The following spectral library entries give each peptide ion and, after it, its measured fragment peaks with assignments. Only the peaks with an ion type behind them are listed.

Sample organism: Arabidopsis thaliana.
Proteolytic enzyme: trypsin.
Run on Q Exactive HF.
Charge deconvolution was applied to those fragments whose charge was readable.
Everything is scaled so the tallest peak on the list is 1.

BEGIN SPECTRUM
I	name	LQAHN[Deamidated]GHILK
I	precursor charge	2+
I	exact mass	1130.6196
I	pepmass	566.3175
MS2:
84.045   0.034 imm Q-17, 84.081   0.127 imm K-17, 86.097   0.398 imm L/I
101.071   0.034 imm Q, 110.072   0.130 imm H, 129.102   0.342 y1-18
130.086   0.114 y1-17, 147.113   0.293 y1, 209.102   0.046 int AH
225.123   0.074 b2-17, 242.150   0.301 b2, 242.184   0.035 y2-18
251.150   0.019 int HI, 253.092   0.054 int HN[Deamidated], 260.197   0.207 y2
313.185   0.061 b3, 422.249   0.045 a4, 450.246   0.068 b4
682.388   0.164 y6, 759.353   0.344 b7, 819.447   0.267 y7
872.437   0.212 b8, 890.484   0.390 y8, 1001.519   0.130 y9-17
1131.633   1.000 precursor
END SPECTRUM
P(correct): 0.95